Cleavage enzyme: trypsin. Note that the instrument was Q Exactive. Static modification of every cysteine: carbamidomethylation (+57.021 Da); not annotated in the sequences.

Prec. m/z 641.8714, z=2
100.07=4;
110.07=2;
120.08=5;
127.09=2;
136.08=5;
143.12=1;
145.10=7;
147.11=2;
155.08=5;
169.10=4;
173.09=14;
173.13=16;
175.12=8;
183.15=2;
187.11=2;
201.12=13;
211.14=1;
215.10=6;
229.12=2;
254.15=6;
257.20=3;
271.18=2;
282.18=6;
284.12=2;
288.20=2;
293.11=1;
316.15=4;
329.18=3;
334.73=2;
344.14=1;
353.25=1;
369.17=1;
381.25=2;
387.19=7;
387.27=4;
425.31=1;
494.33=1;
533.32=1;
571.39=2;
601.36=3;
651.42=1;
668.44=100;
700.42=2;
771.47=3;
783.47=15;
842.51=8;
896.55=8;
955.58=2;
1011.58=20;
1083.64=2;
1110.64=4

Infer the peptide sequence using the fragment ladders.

At charge 2+, a precursor m/z of 641.8714 gives a neutral mass of 1281.728 Da.

Stepping through the y ions from the C-terminus, beginning from water plus a proton (19.018):
y1 175.12: +156.10 = R
y2 288.20: +113.08 = L/I
y3 387.27: +99.07 = V
y5 571.39: +184.12 = a mass that would fit A + L/I
y6 668.44: +97.05 = P
y7 783.47: +115.03 = D
y8 896.55: +113.08 = L/I
y9 1011.58: +115.03 = D
Last y ion to MH+: 271.16 = residues not identified by this step

b ions: N-terminus first, starting mass one proton (1.007):
b2 173.09: +172.08 = a mass that would fit A + T
b4 387.19: +214.10 = a mass that would fit D + V

Joining the ladders at b 173.09 and y 1011.58: 99.07 = V

That gives [gap 172.08]VDLDP[gap 184.12]VLR; these steps do not settle the rest. Leu and Ile weigh the same, so both are written L.

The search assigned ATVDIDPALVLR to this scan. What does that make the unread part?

172.08: AT, 172.085 by calculation
184.12: AL, 184.121 by calculation
The peptide's calculated mass is 1281.729 Da.

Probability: 0.99
Assignments:
y6: 668.44
y9: 1011.58
internal TV-CO: 173.13
y7: 783.47
b2: 173.09
internal TV: 201.12
y8: 896.55
y1: 175.12
b4: 387.19
a2: 145.10
internal PAL: 282.18
internal VD: 215.10
b3-H2O: 254.15
b2-H2O: 155.08
y3: 387.27
internal PA: 169.10
internal TVD: 316.15
internal DI: 229.12
y6++: 334.73
internal VD-CO: 187.11
internal PALV: 381.25
y2: 288.20
internal DPA: 284.12
y5: 571.39
y2-NH3: 271.18
b4-H2O: 369.17
y6-NH3: 651.42
internal PALVL: 494.33
internal DID: 344.14